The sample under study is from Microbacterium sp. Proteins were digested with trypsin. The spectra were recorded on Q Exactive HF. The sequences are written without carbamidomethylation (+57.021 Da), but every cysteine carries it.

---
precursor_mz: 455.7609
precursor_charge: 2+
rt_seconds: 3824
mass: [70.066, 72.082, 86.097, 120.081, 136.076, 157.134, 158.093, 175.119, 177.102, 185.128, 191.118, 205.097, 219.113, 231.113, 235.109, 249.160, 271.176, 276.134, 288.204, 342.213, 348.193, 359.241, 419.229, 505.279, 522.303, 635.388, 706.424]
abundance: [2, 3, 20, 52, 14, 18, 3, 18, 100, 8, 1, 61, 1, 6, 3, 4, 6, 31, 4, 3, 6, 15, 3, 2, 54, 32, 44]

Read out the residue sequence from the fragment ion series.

The precursor at m/z 455.7609 with charge 2+ has a neutral mass of 909.507 Da.

y ions in order from the C-terminus, measured from water plus a proton (19.018):
y1 175.119: +156.101 = R
y2 288.204: +113.085 = L/I
y3 359.241: +71.037 = A
y4 522.303: +163.062 = Y
y5 635.388: +113.085 = L/I
y6 706.424: +71.036 = A
From the final y ion to the whole peptide (MH+): 204.09 = a gap that may be F + G (this step gives no order)

The b series goes from the N-terminus, and its starting value is a proton (1.007):
b2 205.097: +204.090 = a gap that may be F + G (this step gives no order)
b3 276.134: +71.037 = A

From these steps alone: <204.090>ALYALR. L stands for leucine or isoleucine, which have the same mass.

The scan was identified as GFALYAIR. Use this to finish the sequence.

204.090: GF, 204.090 by calculation
The peptide's calculated mass is 909.507 Da.

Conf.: 99%
Assignments: 86.10 L/I immonium, 120.08 F immonium, 136.08 Y immonium, 157.13 int. AL-CO, 158.09 y1-NH3, 175.12 y1, 177.10 a2, 185.13 int. AL, 191.12 int. FA-CO, 205.10 b2, 219.11 int. FA, 235.11 int. YA, 271.18 y2-NH3, 276.13 b3, 288.20 y2, 342.21 y3-NH3, 348.19 int. ALY, 359.24 y3, 419.23 int. ALYA, 505.28 y4-NH3, 522.30 y4, 635.39 y5, 706.42 y6